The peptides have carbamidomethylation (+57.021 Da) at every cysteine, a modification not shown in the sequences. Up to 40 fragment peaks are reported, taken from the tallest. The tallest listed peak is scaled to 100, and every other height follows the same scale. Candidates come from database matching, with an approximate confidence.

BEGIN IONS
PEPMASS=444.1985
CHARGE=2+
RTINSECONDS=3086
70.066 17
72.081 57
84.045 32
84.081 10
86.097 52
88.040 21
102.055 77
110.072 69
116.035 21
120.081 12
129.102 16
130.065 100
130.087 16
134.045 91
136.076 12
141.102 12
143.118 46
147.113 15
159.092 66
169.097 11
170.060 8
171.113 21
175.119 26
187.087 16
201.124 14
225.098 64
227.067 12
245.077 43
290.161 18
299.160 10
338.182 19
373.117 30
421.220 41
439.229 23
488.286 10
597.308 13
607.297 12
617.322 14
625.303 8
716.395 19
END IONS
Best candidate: HSLTWED 0.99
Intensity explained: 55%
Bonds covered: 4 of 6
Neutral mass: 886.382 Da
Labelled peaks: 84.05: immonium E-H2O, 86.10: immonium L/I, 88.04: immonium D, 102.06: immonium E, 110.07: immonium H, 116.04: y1-H2O, 134.05: y1, 159.09: immonium W, 201.12: internal SL, 225.10: b2, 245.08: y2-H2O, 338.18: b3, 421.22: b4-H2O, 439.23: b4, 607.30: b5-H2O

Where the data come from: Organisms in this study: Caenorhabditis elegans and Homo sapiens. Proteolysis: trypsin. Measured on Q Exactive HF (HCD).